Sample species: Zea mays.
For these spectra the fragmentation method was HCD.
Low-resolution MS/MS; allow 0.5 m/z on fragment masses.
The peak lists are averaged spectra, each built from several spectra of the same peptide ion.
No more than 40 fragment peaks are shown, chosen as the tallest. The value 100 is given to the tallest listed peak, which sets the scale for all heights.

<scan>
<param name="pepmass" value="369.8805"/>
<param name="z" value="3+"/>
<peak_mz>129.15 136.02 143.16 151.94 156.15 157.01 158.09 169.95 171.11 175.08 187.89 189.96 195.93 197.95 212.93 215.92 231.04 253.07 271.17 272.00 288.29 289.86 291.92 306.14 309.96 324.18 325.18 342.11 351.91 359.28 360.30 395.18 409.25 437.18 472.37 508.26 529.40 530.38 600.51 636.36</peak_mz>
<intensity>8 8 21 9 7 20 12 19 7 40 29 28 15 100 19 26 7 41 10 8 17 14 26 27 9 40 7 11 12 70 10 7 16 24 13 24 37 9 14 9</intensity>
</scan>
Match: HDAIAAGIAIR, 99%
Modified residues: none; Elemental formula: C48H82N16O14; Calculated mass: 1106.6196 Da; Intensity explained: 48%
Fragment ions: 175.08 y1, 253.07 b2, 271.17 y2-17, 288.29 y2, 306.14 b3-18, 324.18 b3, 359.28 y3, 360.30 y3 M+1, 409.25 a4, 437.18 b4, 472.37 y4, 508.26 b5, 529.40 y5, 530.38 y5 M+1, 600.51 y6, 636.36 b7